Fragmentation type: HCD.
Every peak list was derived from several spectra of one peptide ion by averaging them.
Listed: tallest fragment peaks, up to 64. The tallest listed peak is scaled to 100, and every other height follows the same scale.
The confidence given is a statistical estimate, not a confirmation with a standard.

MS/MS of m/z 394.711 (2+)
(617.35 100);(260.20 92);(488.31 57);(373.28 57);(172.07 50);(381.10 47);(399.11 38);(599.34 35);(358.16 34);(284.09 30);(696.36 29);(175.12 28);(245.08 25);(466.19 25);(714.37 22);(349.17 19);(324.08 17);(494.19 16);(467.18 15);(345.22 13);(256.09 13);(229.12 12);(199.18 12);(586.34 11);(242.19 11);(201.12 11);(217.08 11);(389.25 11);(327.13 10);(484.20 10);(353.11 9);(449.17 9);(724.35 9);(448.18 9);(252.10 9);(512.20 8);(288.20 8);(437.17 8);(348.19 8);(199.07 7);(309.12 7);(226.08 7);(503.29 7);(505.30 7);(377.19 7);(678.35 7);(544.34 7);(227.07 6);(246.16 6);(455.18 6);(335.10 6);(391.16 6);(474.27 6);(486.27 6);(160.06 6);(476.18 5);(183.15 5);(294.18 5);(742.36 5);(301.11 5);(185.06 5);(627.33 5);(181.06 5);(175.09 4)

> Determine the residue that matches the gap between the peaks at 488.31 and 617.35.
The separation is 129.04, consistent with glutamate (E) at residue mass 129.04.

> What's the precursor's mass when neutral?
Neutral mass = 2 × (m/z − 1.00728) = 787.407 Da.

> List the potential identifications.
GNEDLLK (0.98)

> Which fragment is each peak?
b2+	172.07
int. DL-CO	201.12
int. ED-CO	217.08
int. ED-H2O	227.07
int. DL	229.12
y2-H2O+	242.19
int. ED	245.08
y2+	260.20
b3-NH3+	284.09
b3+	301.11
int. EDL	358.16
y3+	373.28
b4-NH3+	399.11
y4+	488.31
b5-NH3+	512.20
y5-H2O+	599.34
y5+	617.35
y6-NH3+	714.37

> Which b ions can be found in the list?
b2 and b3.

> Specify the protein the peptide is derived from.
L-cystine-binding protein TcyJ (tcyJ, P0AEM9), residues 231 to 237.

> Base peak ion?
The identity of the m/z 617.35 peak is y5+: the last 5 residues (EDLLK), charge 1+.

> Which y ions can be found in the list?
y2, y3, y4 and y5.